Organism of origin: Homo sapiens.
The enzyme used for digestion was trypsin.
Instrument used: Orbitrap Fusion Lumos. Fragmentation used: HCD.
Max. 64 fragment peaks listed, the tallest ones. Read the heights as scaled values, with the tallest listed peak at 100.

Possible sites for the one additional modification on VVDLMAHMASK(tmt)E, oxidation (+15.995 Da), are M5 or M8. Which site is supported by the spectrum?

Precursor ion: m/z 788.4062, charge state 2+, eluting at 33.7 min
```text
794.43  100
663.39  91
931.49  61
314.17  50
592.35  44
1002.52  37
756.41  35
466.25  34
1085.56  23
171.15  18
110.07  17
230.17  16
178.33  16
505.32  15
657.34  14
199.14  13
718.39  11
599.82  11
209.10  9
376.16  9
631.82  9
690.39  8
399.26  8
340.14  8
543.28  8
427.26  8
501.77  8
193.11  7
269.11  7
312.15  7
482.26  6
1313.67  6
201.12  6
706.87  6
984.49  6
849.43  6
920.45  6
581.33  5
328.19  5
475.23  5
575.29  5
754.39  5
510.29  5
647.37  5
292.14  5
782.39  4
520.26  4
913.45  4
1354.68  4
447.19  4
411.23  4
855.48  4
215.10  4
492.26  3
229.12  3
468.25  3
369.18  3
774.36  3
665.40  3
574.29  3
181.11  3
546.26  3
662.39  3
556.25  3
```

On the basis of y5 at 794.43, y6 at 931.49 and y7 at 1002.52, the site that fits is M5, not M8. The location is M5: VVDLM(ox)AHMASK(tmt)E.

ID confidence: 0.99
Assignments: y2 +K(tmt)E (505.32), y3 +S (592.35), y4 +A (663.39), y5 +M (794.43), y6 +H (931.49), y6²⁺ (466.25), y7 +A (1002.52), y7²⁺ (501.77), y8²⁺ +M(ox) (575.29), y9²⁺ +L (631.82), b2 +VV (199.14), b3 +D (314.17), b4 +L (427.26), b5 +M(ox) (574.29), b7 +AH (782.39), y8-CH4SO (1085.56), y8-CH4SO²⁺ (543.28), y9-CH4SO²⁺ (599.82), y10-CH4SO (1313.67), b5-CH4SO (510.29), b6-CH4SO (581.33), b7-CH4SO (718.39), b8-CH4SO (849.43), a2 (171.15), a4 (399.26), a7 (754.39), precursor-CH4SO²⁺ (756.41), internal-AH-CO (181.11), internal-DL-CO (201.12), internal-AH (209.10), internal-VD (215.10), internal-DL (229.12), internal-HM (269.11), internal-VDL (328.19), internal-AHM (340.14), internal-DLM(ox) (376.16), internal-DLM(ox)A (447.19), internal-MASK(tmt) (647.37), immonium H (110.07), cleaved tag (230.17)